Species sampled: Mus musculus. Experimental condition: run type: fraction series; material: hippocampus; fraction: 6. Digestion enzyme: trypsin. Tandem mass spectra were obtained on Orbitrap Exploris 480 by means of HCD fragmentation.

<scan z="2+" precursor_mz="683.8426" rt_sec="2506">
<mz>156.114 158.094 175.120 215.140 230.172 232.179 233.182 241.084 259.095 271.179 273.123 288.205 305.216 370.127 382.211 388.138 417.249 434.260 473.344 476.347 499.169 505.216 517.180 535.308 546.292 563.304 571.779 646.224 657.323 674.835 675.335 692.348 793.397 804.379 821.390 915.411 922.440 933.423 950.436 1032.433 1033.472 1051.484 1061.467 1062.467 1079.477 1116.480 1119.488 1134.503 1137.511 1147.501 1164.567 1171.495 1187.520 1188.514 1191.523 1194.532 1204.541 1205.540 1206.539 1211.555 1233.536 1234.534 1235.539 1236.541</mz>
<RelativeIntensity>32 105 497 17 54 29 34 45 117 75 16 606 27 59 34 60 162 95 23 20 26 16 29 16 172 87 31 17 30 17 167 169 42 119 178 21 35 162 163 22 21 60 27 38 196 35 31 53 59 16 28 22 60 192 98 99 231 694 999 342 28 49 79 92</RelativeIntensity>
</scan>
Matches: {"(+304.21)-EEEEEELR": "80%", "(+304.21)-EEEEEEIR": "20%"}
Leucine and isoleucine cannot be told apart here.
Fragment assignments (top candidate): 158.094 (y1-NH3) | 175.120 (y1) | 241.084 (EE-H2O internal) | 259.095 (EE internal) | 271.179 (y2-NH3) | 288.205 (y2) | 305.216 (cleaved tag) | 370.127 (EEE-H2O internal) | 388.138 (EEE internal) | 417.249 (y3) | 434.260 (b1) | 517.180 (EEEE internal) | 535.308 (a2) | 546.292 (y4) | 563.304 (b2) | 657.323 (y5-H2O) | 674.835 (parent-H2O(2+)) | 675.335 (y5) | 692.348 (b3) | 793.397 (a4) | 804.379 (y6) | 821.390 (b4) | 915.411 (y7-H2O) | 922.440 (a5) | 933.423 (y7) | 950.436 (b5) | 1051.484 (a6) | 1061.467 (b6-H2O) | 1079.477 (b6)